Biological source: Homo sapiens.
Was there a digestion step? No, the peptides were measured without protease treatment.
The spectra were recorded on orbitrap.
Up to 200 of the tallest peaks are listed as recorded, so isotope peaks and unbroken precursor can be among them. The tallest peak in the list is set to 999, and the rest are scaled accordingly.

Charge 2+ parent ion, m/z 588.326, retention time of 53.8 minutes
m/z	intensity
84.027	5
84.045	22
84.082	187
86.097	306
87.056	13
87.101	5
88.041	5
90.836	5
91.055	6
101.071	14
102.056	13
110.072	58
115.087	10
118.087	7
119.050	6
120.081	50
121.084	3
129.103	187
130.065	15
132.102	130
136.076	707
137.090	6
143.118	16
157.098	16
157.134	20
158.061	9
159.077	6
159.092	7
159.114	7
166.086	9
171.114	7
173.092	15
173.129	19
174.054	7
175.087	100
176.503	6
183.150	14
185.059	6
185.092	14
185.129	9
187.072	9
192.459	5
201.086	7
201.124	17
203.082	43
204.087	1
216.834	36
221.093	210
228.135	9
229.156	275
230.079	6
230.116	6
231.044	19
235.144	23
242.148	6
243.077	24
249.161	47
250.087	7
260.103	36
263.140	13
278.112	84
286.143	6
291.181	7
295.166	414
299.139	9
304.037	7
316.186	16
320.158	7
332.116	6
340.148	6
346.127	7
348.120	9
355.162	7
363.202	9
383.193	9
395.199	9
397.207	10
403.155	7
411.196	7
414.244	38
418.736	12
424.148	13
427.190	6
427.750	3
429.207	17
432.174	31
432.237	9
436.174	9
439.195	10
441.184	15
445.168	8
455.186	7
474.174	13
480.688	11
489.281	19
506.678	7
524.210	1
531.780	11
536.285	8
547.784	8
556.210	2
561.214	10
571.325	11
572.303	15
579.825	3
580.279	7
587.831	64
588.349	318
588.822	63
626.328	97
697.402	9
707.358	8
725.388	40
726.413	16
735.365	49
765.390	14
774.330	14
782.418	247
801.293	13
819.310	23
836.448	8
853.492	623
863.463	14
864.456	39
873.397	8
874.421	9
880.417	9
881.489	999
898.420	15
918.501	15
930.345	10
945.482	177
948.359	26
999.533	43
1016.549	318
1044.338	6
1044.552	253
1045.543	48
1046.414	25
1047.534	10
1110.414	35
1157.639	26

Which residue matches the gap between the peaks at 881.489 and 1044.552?
Gap of 163.063 observed, consistent with residue mass 163.063 for tyrosine (Y).

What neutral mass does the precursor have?
1174.637 Da, i.e. (m/z − 1.00728) × 2.

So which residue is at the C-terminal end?
L/I, that is, leucine or isoleucine.

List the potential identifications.
KERPDVGVYI
Reliability: very strong

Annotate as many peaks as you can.
132.10 = y_1 +I; 295.17 = y_2 +Y; 918.50 = y_8; 1047.53 = y_9 +E; 414.24 = b_3 +KER; 626.33 = b_5 +PD; 725.39 = b_6 +V; 363.20 = b_6(2+); 782.42 = b_7 +G; 881.49 = b_8 +V; 1044.55 = b_9 +Y; 765.39 = b_7-17; 383.19 = b_7-17(2+); 863.46 = b_8-18; 864.46 = b_8-17; 432.24 = b_8-18(2+); 697.40 = a_6; 853.49 = a_8; 1016.55 = a_9; 129.10 = VG-28 internal; 157.10 = VG internal; 235.14 = VY-28 internal; 263.14 = VY internal; 84.05 = imm. E-18; 84.08 = imm. K-17; 86.10 = imm. L/I; 88.04 = imm. D; 102.06 = imm. E; 136.08 = imm. Y; 87.10 = imm. L/I isotope

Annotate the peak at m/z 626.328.
The ion observed at m/z 626.328 is b_5. It represents the first 5 residues (KERPD), charge 1+.